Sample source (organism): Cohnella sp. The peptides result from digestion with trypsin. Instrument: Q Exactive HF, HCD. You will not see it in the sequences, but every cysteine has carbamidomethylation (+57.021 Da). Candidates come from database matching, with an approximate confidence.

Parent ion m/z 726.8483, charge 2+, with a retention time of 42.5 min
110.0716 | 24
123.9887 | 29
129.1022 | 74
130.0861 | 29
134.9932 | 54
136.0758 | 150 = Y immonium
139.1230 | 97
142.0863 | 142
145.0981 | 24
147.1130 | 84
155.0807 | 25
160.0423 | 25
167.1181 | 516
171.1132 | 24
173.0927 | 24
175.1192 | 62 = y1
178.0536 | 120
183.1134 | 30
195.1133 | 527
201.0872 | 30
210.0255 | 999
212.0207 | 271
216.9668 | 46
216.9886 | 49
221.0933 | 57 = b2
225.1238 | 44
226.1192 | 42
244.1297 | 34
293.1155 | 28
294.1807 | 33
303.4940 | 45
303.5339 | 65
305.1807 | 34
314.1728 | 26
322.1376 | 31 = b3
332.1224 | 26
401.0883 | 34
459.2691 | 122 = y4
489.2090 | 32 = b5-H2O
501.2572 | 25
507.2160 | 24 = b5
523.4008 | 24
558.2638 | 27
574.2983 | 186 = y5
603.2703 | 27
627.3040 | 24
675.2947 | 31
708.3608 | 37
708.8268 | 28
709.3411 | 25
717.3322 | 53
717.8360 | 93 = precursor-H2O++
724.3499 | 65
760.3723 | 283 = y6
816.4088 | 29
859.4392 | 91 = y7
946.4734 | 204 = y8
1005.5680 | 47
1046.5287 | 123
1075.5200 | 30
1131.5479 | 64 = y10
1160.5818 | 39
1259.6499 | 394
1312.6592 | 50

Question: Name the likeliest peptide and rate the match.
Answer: YGTGQSVWDGINR 99%

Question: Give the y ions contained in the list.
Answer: y1, y4, y5, y6, y7, y8 and y10.

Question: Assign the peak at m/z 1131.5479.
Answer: The signal at m/z 1131.5479 is annotated y10: the last 10 residues (GQSVWDGINR), charge 1+.

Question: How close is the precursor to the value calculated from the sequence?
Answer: m/z (calc) = 726.8469; error = +1.9 ppm.